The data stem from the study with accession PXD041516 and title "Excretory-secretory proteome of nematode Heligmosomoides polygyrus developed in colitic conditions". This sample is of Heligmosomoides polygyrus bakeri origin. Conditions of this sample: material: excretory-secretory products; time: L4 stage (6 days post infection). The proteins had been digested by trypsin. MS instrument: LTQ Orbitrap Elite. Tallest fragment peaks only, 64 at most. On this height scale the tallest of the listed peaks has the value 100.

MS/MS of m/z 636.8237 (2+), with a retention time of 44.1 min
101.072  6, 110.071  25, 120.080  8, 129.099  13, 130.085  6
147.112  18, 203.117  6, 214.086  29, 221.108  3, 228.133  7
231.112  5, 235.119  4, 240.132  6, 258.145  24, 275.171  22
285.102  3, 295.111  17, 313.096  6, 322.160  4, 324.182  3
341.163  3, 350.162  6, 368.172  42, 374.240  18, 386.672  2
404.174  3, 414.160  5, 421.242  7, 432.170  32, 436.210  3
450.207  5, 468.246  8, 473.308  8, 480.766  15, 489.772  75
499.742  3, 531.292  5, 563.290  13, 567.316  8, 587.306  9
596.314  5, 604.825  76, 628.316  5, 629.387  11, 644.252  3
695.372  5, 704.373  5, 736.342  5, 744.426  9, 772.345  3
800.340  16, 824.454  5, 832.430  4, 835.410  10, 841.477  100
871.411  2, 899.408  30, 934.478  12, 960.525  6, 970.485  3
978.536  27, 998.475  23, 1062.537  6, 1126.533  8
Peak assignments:
m/z 147.112: y1
m/z 275.171: y2
m/z 374.240: y3
m/z 473.308: y4
m/z 744.426: y7
m/z 841.477: y8
m/z 421.242: y8 2+
m/z 978.536: y9
m/z 489.772: y9 2+
m/z 563.290: y10 2+
m/z 295.111: b2
m/z 432.170: b3
m/z 644.252: b5
m/z 800.340: b7
m/z 899.408: b8
m/z 450.207: b8 2+
m/z 998.475: b9
m/z 499.742: b9 2+
m/z 1126.533: b10
m/z 130.085: y1-NH3
m/z 258.145: y2-NH3
m/z 824.454: y8-NH3
m/z 960.525: y9-H2O
m/z 480.766: y9-H2O 2+
m/z 531.292: y10-CH4SO 2+
m/z 231.112: b2-CH4SO
m/z 368.172: b3-CH4SO
m/z 414.160: b3-H2O
m/z 736.342: b7-CH4SO
m/z 835.410: b8-CH4SO
m/z 934.478: b9-CH4SO
m/z 1062.537: b10-CH4SO
m/z 404.174: a3
m/z 772.345: a7
m/z 871.411: a8
m/z 970.485: a9
m/z 604.825: parent-CH4SO 2+
m/z 628.316: parent-NH3 2+
m/z 228.133: int. VQ
m/z 235.119: int. HP
m/z 285.102: int. M[+15.9949]H
m/z 468.246: int. PDGVV
m/z 567.316: int. PDGVVV
m/z 101.072: Q immonium
m/z 110.071: H immonium
m/z 120.080: F immonium
Candidate sequences:
* FM[+15.9949]HPDGVVVQK	confident
Formula: C57H89N15O16S | Calculated monoisotopic mass: 1271.6332 Da | Share of listed intensity explained: 86% | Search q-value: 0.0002 | Precursor neutral mass: 1271.633 Da | Order not fixed by the main ion series: G6-V7